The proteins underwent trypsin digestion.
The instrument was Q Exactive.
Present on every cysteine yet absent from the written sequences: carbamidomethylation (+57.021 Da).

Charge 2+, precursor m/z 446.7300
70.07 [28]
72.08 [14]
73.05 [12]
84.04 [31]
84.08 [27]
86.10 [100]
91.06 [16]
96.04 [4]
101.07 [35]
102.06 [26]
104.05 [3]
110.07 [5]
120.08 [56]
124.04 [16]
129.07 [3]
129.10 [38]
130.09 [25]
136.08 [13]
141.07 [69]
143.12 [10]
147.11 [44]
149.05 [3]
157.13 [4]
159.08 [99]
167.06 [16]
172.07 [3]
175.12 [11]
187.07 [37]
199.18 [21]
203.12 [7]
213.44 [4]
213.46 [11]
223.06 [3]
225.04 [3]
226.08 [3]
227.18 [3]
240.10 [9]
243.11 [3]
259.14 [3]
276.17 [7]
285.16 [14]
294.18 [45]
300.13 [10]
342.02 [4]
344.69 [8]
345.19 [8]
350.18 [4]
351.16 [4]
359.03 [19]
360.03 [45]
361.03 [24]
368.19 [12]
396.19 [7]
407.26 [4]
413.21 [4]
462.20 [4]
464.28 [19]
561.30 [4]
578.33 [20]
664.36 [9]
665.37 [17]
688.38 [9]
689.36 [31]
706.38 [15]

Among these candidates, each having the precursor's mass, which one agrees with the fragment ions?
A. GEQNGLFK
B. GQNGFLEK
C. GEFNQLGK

The answer is A. Matched b and y ions: 7 for A, 2 for B and 3 for C.

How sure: 0.99
Annotated peaks: 86.10 Imm-L/I | 159.08 a2 | 120.08 Imm-F | 294.18 y2 | 147.11 y1 | 129.10 y1-H2O | 187.07 b2 | 101.07 Imm-Q | 84.04 Imm-E-H2O | 689.36 y6-NH3 | 84.08 Imm-K-NH3 | 102.06 Imm-E | 130.09 y1-NH3 | 578.33 y5 | 464.28 y4 | 706.38 y6 | 285.16 NGL internal | 300.13 QNG internal | 345.19 y6-NH3++ | 276.17 y2-H2O | 561.30 y5-NH3 | 407.26 y3 | 413.21 QNGL internal | 243.11 QN internal | 172.07 NG internal